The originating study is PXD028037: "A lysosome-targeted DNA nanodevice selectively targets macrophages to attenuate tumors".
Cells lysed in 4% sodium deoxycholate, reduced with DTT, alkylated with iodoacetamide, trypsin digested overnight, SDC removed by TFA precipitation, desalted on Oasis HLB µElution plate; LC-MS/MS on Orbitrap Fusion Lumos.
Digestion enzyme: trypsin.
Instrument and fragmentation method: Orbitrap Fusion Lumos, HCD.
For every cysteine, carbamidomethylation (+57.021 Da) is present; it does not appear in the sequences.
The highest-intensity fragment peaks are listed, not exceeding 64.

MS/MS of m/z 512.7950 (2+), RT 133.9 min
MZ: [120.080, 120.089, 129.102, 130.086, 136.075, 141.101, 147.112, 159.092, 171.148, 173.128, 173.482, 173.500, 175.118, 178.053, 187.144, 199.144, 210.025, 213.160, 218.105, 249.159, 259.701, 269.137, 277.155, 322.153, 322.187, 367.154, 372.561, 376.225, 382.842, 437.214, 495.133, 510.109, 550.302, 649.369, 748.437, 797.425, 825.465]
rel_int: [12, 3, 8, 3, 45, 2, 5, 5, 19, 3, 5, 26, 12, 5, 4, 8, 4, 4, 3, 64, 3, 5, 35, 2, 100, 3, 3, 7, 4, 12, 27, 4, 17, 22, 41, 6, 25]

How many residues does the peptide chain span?
8 residues.

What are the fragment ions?
175.118 = y_1, 322.187 = y_2, 437.214 = y_3, 550.302 = y_4, 649.369 = y_5, 748.437 = y_6, 277.155 = b_2, 376.225 = b_3, 249.159 = a_2, 171.148 = internal VV-CO, 199.144 = internal VV, 213.160 = internal LV, 120.080 = immonium F, 136.075 = immonium Y

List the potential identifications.
YLVVLN(+0.98)FR
Assignment confidence: 0.99

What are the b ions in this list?
b2 and b3.

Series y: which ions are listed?
y1, y2, y3, y4, y5 and y6.

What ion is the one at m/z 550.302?
The m/z 550.302 peak is y_4, meaning the last 4 residues (LNFR), charge 1+.